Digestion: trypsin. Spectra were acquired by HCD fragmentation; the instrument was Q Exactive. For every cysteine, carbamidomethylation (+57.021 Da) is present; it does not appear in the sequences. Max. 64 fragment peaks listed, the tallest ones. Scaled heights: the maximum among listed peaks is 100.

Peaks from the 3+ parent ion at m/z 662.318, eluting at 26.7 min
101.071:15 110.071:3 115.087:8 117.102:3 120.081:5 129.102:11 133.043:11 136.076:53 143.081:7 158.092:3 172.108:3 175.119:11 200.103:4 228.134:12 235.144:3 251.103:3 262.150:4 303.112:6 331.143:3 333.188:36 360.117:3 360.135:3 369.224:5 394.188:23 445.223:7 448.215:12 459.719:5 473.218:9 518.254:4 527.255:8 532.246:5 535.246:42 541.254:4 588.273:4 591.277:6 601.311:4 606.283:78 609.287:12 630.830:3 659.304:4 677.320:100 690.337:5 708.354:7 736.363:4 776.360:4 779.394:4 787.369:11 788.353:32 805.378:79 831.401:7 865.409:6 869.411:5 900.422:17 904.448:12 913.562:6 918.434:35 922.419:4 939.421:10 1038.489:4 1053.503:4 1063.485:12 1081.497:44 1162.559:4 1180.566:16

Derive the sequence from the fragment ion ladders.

Precursor neutral mass is 1983.932 Da (m/z 662.318, charge state 3+).

y ions, from the C-terminus, starting at water plus a proton (19.018):
y1 175.119: +156.101 = R
y2 262.150: +87.031 = S
y3 333.188: +71.038 = A
y4 448.215: +115.027 = D
y5 535.246: +87.031 = S
y6 606.283: +71.037 = A
y7 677.320: +71.037 = A
y8 805.378: +128.058 = Q
y9 904.448: +99.070 = V
Subtracting the last y ion from MH+: 1080.49 = a gap that this step does not resolve

Reading the b ions from the N-terminus, with a proton (1.007) as the start:
b2 143.081: +142.074 = maybe A + A
b3 303.112: +160.031 = C(+57.02)
b4 360.135: +57.023 = G
b5 473.218: +113.083 = L/I
b6 601.311: +128.093 = K
b8 831.401: +230.090 = a gap consistent with E + T, or M + V
b9 918.434: +87.033 = S
b10 1081.497: +163.063 = Y
b11 1180.566: +99.069 = V

Reading, N- to C-terminus: (142.074 Da)CGLK(230.090 Da)SYVQAASDASR (unresolved stretches are given as masses). Read L as L or I.

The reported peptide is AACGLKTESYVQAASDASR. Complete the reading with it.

Gap 142.074 -> AA (142.074)
Gap 230.090 -> TE (230.090)
Whole peptide: calculated 1983.932 Da, measured 1983.932.

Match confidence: 0.99
Fragment ions: imm(Q) at 101.071, a2 at 115.087, imm(C(cam)) at 133.043, imm(Y) at 136.076, b2 at 143.081, y1-NH3 at 158.092, int. QA-CO at 172.108, y1 at 175.119, int. QA at 200.103, int. VQ at 228.134, int. SY at 251.103, y2 at 262.150, b3 at 303.112, int. CGL at 331.143, y3 at 333.188, b4 at 360.135, y8-H2O++ at 394.188, a5 at 445.223, y4 at 448.215, b9++ at 459.719, b5 at 473.218, b10-H2O++ at 532.246, y5 at 535.246, b10++ at 541.254, y6-H2O at 588.273, b6 at 601.311, y6 at 606.283, y7-H2O at 659.304, y7 at 677.320, b13++ at 690.337, y8-H2O at 787.369, y8-NH3 at 788.353, y8 at 805.378, b8 at 831.401, b9-H2O at 900.422, y9 at 904.448, b9 at 918.434, a10 at 1053.503, b10-H2O at 1063.485, b10 at 1081.497, b11-H2O at 1162.559, b11 at 1180.566